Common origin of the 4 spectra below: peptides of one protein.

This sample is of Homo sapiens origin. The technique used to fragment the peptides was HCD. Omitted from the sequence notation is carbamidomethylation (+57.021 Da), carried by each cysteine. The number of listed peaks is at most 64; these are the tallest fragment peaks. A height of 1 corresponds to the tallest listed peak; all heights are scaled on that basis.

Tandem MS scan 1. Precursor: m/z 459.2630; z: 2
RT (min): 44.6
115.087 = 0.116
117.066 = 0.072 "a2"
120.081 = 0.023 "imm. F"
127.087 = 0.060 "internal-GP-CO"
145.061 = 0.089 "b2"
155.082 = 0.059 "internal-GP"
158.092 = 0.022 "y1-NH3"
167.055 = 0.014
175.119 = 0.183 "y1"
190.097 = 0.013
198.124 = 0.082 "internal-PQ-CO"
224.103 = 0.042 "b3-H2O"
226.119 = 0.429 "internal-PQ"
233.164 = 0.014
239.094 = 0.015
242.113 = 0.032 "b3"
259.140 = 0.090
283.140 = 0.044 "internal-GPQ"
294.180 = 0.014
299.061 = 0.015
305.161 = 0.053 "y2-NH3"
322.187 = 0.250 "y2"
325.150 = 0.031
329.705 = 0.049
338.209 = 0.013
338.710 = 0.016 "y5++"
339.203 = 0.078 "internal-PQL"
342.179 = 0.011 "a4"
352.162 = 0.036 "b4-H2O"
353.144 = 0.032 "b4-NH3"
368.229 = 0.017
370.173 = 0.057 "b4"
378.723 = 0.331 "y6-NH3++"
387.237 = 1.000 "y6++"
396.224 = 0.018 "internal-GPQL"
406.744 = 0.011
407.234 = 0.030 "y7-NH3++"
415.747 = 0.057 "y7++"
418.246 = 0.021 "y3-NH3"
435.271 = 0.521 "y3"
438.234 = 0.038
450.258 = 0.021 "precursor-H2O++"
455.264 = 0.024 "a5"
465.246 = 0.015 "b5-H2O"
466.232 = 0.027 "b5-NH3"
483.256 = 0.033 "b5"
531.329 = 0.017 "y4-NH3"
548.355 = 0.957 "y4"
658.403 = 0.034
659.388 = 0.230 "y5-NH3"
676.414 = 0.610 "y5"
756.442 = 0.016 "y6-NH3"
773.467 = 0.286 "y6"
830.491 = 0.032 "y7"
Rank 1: SGPQLLFR [near certain]

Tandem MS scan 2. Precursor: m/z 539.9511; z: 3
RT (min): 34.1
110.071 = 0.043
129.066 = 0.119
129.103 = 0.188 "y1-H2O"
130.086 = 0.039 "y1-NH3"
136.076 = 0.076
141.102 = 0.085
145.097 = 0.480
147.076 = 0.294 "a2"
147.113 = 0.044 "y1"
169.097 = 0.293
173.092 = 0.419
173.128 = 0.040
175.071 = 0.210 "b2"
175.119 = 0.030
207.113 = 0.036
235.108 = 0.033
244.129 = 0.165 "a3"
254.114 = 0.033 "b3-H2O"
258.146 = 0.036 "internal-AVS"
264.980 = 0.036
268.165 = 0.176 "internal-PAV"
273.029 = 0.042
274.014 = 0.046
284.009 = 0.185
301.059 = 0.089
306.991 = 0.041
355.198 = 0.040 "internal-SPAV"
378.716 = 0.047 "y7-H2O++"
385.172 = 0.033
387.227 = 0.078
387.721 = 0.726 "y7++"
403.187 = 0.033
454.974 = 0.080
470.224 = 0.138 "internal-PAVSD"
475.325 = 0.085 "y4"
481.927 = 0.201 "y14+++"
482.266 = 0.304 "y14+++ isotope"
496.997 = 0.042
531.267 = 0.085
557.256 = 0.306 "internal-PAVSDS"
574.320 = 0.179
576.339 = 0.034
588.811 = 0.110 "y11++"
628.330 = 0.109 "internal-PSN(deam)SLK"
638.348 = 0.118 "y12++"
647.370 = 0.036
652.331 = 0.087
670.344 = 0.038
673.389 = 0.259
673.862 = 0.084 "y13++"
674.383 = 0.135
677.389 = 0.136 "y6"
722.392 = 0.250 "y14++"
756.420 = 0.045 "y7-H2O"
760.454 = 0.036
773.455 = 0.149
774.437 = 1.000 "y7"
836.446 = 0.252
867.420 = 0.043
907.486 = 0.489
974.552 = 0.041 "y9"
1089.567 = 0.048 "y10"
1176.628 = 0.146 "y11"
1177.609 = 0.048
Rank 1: SSPAVSDSLPSN(deam)SLKK [near certain]

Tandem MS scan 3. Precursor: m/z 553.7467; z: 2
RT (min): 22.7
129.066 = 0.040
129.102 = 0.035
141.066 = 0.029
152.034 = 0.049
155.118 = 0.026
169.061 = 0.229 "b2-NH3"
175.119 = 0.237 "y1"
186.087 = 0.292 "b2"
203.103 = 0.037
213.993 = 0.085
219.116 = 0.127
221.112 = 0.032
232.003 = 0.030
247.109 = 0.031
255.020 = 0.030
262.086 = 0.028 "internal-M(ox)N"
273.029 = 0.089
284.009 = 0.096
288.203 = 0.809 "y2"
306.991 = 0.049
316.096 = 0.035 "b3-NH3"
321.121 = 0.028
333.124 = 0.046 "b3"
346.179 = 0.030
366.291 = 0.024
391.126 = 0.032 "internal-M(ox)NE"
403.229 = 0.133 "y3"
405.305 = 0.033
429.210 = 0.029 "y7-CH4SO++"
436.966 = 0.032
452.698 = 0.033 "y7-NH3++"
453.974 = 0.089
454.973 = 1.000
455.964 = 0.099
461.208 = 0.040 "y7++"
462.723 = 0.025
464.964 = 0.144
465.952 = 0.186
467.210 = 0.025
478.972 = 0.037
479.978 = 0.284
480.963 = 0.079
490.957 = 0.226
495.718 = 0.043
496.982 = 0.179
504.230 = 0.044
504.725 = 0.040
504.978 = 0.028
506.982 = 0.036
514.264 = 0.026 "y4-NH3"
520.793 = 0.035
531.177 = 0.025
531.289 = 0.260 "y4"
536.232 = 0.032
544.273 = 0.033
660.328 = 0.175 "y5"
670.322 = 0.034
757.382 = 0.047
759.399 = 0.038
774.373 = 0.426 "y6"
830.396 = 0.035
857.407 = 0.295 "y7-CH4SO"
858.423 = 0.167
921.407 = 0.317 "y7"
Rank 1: GQM(ox)NEQDIR [near certain]

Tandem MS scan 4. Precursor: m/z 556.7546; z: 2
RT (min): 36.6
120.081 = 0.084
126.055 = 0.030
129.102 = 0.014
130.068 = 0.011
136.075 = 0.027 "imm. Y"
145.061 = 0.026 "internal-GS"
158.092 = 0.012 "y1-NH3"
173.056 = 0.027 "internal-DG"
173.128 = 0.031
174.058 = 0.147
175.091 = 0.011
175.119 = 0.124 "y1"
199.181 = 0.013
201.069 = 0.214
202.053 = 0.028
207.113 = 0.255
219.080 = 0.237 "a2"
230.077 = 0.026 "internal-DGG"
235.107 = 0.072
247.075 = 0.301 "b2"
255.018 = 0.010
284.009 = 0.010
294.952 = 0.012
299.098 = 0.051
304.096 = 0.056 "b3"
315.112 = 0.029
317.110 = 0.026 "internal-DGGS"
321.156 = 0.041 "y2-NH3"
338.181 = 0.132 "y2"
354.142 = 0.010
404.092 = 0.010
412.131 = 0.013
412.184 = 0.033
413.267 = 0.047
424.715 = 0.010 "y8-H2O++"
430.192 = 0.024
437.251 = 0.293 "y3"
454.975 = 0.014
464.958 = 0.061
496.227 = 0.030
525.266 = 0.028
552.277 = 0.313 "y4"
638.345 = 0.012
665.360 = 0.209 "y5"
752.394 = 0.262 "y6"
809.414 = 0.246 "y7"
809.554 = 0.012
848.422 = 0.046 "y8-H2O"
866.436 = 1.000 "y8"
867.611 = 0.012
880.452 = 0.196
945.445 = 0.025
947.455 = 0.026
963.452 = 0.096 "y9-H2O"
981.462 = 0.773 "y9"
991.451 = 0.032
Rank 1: MDGGSLDVYR [near certain]

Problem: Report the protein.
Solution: Dual specificity mitogen-activated protein kinase kinase 5 (MAP2K5, Q13163).

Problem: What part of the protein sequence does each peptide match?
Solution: SGPQLLFR (35-42), SSPAVSDSLPSNSLKK (132-147), GQMNEQDIR (159-167), MDGGSLDVYR (244-253).

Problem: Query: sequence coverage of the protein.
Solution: 43/448 residues (10%).